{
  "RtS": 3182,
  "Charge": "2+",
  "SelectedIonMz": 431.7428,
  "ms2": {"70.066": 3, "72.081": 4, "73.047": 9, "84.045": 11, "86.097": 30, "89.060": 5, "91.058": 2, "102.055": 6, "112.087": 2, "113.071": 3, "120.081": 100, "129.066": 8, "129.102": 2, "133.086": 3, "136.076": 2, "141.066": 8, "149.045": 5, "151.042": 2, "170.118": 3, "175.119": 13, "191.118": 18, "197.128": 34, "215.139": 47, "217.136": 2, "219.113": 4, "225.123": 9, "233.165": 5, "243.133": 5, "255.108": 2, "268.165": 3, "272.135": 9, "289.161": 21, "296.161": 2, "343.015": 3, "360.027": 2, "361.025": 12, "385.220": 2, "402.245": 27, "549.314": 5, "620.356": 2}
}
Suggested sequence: ELAFLNR
ID confidence: 98%
Molecular formula: C39H63N11O11
Backbone bonds with an ion: 5 of 6
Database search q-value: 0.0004
Organism: Priestia megaterium
Order taken from the database: E1-L2
Fragment matches: {"84.045": "immonium E-H2O", "86.097": "immonium L/I", "102.055": "a(1)", "112.087": "immonium R-NH3", "120.081": "immonium F", "175.119": "y(1)", "191.118": "int. AF-CO", "215.139": "a(2)", "219.113": "int. AF", "225.123": "b(2)-H2O", "243.133": "b(2)", "272.135": "y(2)-NH3", "289.161": "y(2)", "296.161": "b(3)-H2O", "385.220": "y(3)-NH3", "402.245": "y(3)", "549.314": "y(4)", "620.356": "y(5)"}

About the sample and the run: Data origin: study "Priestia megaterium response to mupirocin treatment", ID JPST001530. The sample comes from Priestia megaterium NBRC 15308 = ATCC 14581. The sample: strain: NBRC 15308 (ATCC 14581). Digestion: trypsin. Mass spectrometer used: Q Exactive.